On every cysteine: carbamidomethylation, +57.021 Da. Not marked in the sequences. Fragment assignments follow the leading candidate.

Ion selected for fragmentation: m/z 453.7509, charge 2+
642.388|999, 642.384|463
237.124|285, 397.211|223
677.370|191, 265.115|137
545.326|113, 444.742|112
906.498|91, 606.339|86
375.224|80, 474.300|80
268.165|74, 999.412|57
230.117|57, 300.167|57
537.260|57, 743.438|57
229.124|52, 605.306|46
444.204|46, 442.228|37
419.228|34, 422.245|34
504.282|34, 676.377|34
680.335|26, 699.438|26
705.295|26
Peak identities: a2 (237.124), b2 (265.115), int(PAV) (268.165), y3 (375.224), int(PAVE) (397.211), parent-H2O²⁺ (444.742), y4 (474.300), y5 (545.326), y6 (642.384), y7 (743.438), parent (906.498)
First choice: YTPAVEVK, probability 0.99
Theoretical neutral mass: 905.4858 Da
Mass error: +1.6 ppm
Matched intensity: 47%
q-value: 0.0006
Precursor neutral mass: 905.487 Da

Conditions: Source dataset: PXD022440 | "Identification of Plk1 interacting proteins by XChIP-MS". The sample derives from Xenopus laevis. Experimental condition: material: chromatin immunoprecipitate from sperm nuclei replicated in egg extract; extract: formaldehyde cross-linked chromatin immunoprecipitation, in-gel tryptic digest. Protein digestion was performed with trypsin. The spectra were recorded on TripleTOF 4600.